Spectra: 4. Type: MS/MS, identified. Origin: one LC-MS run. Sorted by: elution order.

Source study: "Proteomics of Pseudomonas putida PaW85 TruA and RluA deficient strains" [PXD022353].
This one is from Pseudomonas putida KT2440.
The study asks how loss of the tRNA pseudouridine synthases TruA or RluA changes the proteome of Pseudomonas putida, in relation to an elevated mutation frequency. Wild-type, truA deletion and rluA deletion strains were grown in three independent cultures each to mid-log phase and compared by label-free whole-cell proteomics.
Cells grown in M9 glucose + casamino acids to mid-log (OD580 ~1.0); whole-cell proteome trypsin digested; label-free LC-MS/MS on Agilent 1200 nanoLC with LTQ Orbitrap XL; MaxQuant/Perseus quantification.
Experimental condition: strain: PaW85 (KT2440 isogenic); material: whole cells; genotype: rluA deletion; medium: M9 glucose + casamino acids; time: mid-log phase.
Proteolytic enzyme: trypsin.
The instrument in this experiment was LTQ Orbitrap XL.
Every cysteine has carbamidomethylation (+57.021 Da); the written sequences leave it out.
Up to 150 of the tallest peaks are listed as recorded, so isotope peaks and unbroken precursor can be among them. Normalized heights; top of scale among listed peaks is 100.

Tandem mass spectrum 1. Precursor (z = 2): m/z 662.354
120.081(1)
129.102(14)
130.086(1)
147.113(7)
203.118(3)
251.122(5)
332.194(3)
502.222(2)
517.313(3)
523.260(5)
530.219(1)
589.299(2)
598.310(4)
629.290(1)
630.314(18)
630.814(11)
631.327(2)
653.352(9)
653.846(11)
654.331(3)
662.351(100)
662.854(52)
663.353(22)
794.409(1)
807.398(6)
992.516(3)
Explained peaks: [(147.113, "y1 +K"), (332.194, "y3 +GQ"), (517.313, "y5 +GK"), (807.398, "b7"), (992.516, "b9 +GK"), (589.299, "b11^2 +GQ"), (129.102, "y1-H2O"), (130.086, "y1-NH3"), (653.352, "precursor-H2O^2"), (653.846, "precursor-NH3^2"), (662.351, "precursor^2"), (662.854, "precursor^2 13C"), (663.353, "precursor^2 13C2")]
Likeliest peptide: TRTLGYDGKGQK
Assignment confidence: 90%

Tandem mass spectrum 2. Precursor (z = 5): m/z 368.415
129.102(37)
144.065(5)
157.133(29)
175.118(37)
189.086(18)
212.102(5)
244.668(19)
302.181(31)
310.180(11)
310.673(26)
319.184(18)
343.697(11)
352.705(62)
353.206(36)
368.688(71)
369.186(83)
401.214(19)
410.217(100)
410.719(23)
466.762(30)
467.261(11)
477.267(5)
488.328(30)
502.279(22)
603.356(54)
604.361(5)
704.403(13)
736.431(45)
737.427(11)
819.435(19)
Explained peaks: [(175.118, "y1 +R"), (488.328, "y4 +GKK"), (244.668, "y4^2"), (603.356, "y5 +D"), (302.181, "y5^2"), (704.403, "y6 +T"), (352.705, "y6^2"), (819.435, "y7 +D"), (410.217, "y7^2"), (466.762, "y8^2 +I"), (502.279, "y9^2 +A"), (319.184, "b6^2"), (736.431, "b7 +V"), (343.697, "y6-H2O^2"), (401.214, "y7-H2O^2"), (310.180, "b6-H2O^2"), (310.673, "b6-NH3^2"), (212.102, "internal PN"), (353.206, "y6^2 13C"), (410.719, "y7^2 13C"), (467.261, "y8^2 13C"), (604.361, "y5 13C")]
Likeliest peptide: VKPNTPVVAIDTDGKKR
Assignment confidence: 98%

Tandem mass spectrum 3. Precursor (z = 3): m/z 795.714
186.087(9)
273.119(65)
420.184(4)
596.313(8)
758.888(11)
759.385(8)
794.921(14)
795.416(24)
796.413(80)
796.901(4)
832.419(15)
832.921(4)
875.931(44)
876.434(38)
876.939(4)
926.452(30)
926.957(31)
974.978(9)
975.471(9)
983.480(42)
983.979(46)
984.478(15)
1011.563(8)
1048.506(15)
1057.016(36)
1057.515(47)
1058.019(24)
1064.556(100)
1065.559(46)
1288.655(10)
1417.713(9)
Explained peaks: [(1064.556, "y9"), (1288.655, "y11 +SH"), (1417.713, "y12 +E"), (758.888, "y13^2 +V"), (832.419, "y14^2 +F"), (875.931, "y15^2 +S"), (926.452, "y16^2 +T"), (983.480, "y17^2 +N"), (1057.016, "y18^2 +F"), (273.119, "b3 +SGQ"), (420.184, "b4 +F"), (974.978, "y17-NH3^2"), (1048.506, "y18-NH3^2"), (186.087, "internal GQ"), (759.385, "y13^2 13C"), (832.921, "y14^2 13C"), (876.434, "y15^2 13C"), (876.939, "y15^2 13C2"), (926.957, "y16^2 13C"), (975.471, "y17-NH3^2 13C"), (983.979, "y17^2 13C"), (984.478, "y17^2 13C2"), (1057.515, "y18^2 13C"), (1058.019, "y18^2 13C2"), (1065.559, "y9 13C")]
Likeliest peptide: SGQFNTSFVESHPELTNYSIK
Assignment confidence: 90%

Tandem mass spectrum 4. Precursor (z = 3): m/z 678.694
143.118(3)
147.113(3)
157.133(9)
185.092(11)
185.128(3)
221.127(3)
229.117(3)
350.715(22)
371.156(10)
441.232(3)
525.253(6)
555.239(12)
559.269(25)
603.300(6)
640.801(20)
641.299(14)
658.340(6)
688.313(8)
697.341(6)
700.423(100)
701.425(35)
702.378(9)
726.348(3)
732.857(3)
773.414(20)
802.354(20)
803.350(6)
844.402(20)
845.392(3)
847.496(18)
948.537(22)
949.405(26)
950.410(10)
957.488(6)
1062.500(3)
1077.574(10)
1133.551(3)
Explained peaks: [(147.113, "y1 +K"), (700.423, "y6"), (350.715, "y6^2"), (847.496, "y7 +F"), (948.537, "y8 +T"), (1077.574, "y9 +E"), (559.269, "b5"), (658.340, "b6 +V"), (844.402, "b8 +EG"), (957.488, "b9 +L"), (229.117, "internal VE"), (441.232, "internal PETL"), (701.425, "y6 13C")]
Likeliest peptide: SKEDVVEGLETFPETLLK
Assignment confidence: 90%